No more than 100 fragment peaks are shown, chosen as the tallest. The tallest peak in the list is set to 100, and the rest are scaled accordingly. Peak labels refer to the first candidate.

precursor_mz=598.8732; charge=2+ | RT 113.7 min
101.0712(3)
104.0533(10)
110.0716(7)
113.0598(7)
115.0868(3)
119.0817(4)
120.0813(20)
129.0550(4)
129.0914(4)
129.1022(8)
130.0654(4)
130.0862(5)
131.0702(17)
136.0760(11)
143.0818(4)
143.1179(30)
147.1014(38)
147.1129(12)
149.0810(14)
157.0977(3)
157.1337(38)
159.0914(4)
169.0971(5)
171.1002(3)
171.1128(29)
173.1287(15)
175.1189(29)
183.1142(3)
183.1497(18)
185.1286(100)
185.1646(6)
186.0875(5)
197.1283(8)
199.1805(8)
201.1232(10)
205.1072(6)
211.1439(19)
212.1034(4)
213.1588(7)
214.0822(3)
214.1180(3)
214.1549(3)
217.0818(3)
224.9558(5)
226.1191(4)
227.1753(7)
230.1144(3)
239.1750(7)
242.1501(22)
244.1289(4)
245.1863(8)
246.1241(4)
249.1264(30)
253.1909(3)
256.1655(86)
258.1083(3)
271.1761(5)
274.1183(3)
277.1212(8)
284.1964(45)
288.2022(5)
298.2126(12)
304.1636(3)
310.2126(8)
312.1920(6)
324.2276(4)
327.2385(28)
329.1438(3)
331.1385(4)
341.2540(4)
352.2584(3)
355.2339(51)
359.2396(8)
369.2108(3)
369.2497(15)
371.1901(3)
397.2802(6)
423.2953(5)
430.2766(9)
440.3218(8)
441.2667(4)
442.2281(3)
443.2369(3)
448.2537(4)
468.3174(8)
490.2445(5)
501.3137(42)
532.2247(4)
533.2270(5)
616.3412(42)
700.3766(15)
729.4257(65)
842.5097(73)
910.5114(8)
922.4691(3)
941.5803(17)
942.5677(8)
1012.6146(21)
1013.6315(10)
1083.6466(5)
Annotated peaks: 175.1189 is y1+, 288.2022 is y2+, 359.2396 is y3+, 430.2766 is y4+, 501.3137 is y5+, 616.3412 is y6+, 729.4257 is y7+, 842.5097 is y8+, 941.5803 is y9+, 1012.6146 is y10+, 1083.6466 is y11+, 185.1286 is b2+, 256.1655 is b3+, 355.2339 is b4+, 468.3174 is b5+, 271.1761 is y2-NH3+, 157.1337 is a2+, 327.2385 is a4+, 440.3218 is a5+, 115.0868 is int(AA-CO), 143.0818 is int(AA), 143.1179 is int(AV-CO), 171.1128 is int(AV), 185.1646 is int(VL-CO), 199.1805 is int(LL-CO), 213.1588 is int(VL), 214.1180 is int(AAA), 227.1753 is int(LL), 242.1501 is int(AAV), 258.1083 is int(DAA), 284.1964 is int(AVL), 329.1438 is int(DAAA), 371.1901 is int(LDAA), 397.2802 is int(AVLL)
Best candidate: LAAVLLDAAALR, probability 0.99
Mods: none
Intensity explained: 62%
Bond coverage: 11 of 11
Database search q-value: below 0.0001

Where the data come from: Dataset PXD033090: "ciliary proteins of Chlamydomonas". The sample under study is from Chlamydomonas reinhardtii. The sample: strain: 21gr (CC-1690, mt+); genotype: wild type; material: cilia. Digestion was done with trypsin. The measurements used Q Exactive HF as the mass spectrometer and HCD for fragmentation.